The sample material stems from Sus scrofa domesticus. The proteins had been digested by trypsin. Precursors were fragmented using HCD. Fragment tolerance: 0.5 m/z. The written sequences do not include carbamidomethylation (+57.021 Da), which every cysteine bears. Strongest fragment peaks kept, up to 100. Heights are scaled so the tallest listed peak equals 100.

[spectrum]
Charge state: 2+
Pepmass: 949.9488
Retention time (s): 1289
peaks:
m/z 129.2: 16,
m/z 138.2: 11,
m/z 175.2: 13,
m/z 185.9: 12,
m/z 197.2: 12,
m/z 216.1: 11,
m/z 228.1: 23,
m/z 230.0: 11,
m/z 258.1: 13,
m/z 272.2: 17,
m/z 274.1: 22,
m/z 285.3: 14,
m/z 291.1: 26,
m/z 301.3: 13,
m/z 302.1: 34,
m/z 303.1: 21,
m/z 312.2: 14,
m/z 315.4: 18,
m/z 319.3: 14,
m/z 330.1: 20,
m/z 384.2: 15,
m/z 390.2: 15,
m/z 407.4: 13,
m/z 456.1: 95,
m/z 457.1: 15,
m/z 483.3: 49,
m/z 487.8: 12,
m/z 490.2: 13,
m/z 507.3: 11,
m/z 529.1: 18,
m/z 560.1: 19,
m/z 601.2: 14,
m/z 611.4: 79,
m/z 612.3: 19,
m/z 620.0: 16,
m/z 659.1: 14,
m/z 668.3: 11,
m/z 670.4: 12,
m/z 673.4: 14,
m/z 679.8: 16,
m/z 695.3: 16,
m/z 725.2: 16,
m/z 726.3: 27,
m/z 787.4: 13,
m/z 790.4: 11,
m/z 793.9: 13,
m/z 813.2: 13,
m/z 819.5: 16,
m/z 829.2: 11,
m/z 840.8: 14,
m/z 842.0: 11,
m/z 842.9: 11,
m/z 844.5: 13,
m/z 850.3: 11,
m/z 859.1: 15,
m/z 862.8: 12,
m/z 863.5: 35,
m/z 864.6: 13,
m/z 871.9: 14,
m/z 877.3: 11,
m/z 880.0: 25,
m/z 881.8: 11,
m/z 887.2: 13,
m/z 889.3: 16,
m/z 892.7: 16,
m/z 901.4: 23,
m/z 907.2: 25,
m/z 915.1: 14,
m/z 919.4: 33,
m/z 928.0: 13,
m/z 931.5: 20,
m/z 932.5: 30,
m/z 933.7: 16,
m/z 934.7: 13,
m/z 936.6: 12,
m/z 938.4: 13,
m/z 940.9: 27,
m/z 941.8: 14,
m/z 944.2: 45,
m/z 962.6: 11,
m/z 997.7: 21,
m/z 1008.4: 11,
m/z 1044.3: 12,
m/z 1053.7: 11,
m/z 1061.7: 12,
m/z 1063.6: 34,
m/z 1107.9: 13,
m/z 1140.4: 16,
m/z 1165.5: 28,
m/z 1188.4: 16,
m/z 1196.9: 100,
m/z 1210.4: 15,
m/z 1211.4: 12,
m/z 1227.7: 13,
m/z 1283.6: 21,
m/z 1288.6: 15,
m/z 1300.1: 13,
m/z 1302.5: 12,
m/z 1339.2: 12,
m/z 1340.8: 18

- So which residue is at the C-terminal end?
  R, that is, arginine.

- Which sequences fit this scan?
  DWQEGGYTVHDKPNPR
Conf.: secure

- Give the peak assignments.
  y1 (175.2) | y2 (272.2) | a2 (274.1) | b2 (302.1) | y4 (483.3) | y5 (611.4) | y5 isotope (612.3) | y7 (863.5) | y7 isotope (864.6) | b8-H2O (919.4) | precursor-H2O^2 (940.9) | y8 (962.6) | y9 (1063.6) | y11 (1283.6) | b11 (1288.6) | y12 (1340.8)

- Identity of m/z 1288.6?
  Identity of m/z 1288.6: b11 - the first 11 residues (DWQEGGYTVHD), charge 1+.